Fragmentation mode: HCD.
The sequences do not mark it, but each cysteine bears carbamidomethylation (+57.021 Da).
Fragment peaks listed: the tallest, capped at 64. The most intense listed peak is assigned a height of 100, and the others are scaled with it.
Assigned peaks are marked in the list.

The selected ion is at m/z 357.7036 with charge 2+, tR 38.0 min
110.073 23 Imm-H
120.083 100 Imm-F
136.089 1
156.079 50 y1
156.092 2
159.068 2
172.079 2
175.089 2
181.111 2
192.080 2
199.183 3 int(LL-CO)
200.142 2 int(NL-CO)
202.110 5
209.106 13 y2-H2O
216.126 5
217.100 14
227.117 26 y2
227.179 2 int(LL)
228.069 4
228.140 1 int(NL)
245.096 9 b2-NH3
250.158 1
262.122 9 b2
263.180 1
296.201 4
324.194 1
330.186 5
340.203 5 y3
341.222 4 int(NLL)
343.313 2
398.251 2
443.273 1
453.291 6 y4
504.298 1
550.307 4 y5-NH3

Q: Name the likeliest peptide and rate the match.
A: FNLLAH [90%]

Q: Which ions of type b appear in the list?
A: b2.